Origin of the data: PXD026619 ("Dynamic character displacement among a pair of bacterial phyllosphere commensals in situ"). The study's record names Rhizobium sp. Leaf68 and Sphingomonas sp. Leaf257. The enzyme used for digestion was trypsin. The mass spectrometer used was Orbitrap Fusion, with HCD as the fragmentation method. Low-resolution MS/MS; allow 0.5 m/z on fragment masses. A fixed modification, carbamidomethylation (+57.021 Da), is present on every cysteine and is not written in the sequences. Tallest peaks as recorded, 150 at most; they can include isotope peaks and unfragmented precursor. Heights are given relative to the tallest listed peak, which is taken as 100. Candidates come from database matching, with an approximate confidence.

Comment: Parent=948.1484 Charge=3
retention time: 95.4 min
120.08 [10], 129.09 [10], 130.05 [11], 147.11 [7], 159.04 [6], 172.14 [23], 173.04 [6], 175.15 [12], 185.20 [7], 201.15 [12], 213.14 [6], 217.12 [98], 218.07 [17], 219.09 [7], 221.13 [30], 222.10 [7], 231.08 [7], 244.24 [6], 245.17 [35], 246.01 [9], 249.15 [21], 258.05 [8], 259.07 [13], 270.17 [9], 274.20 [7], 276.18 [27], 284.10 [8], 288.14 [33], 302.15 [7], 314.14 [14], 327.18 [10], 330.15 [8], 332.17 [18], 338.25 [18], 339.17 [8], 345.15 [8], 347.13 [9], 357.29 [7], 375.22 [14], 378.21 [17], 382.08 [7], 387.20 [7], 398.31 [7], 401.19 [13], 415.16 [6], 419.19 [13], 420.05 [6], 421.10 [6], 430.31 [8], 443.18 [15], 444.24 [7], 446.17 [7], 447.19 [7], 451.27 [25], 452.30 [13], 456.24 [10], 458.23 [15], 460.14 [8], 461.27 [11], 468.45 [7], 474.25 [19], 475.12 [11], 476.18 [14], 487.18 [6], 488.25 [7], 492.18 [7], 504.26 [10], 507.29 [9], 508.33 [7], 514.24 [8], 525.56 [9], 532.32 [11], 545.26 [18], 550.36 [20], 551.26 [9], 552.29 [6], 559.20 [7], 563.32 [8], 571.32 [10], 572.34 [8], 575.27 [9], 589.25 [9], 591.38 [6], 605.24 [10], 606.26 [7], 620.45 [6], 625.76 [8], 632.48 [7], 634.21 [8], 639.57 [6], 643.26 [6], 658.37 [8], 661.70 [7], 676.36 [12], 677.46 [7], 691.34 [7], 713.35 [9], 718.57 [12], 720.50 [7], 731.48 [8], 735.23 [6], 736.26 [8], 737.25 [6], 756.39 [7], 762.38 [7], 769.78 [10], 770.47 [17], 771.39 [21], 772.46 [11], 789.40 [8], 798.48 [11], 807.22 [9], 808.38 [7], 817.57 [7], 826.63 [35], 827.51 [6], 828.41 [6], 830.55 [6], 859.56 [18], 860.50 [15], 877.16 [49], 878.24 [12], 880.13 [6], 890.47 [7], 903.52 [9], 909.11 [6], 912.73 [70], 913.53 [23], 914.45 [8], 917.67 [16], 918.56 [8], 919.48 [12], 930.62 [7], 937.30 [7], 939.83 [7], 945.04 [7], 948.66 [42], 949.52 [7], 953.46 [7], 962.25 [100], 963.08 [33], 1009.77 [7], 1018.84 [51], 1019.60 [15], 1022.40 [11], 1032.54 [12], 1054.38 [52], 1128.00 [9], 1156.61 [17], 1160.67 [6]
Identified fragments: 147.11 [y1]; 276.18 [y2]; 375.22 [y3]; 476.18 [y4]; 575.27 [y5]; 288.14 [y5^2+]; 632.48 [y6]; 859.56 [y8]; 769.78 [y14^2+]; 826.63 [y16^2+]; 877.16 [y17^2+]; 912.73 [y18^2+]; 962.25 [y19^2+]; 1018.84 [y20^2+]; 1054.38 [y21^2+]; 1128.00 [y22^2+]; 245.17 [b2]; 332.17 [b3]; 461.27 [b4]; 532.32 [b5]; 589.25 [b6]; 736.26 [b7]; 129.09 [y1-H2O]; 314.14 [b3-H2O]; 443.18 [b4-H2O]; 514.24 [b5-H2O]; 571.32 [b6-H2O]; 217.12 [a2]; 120.08 [imm(F)]
Call: MLSEAGFAIVATGGTADYLDRAGVTVEK, 99%
PTMs: none | Monoisotopic mass: 2841.4219 Da | Precursor mass error: +0.5 ppm | Bonds covered: 19 of 27 | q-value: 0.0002 | Protein match: Carbamoyl phosphate synthase large chain (carB, A0A7Y7QRS0) | Residues: 997-1024 | Neutral mass: 2841.423 Da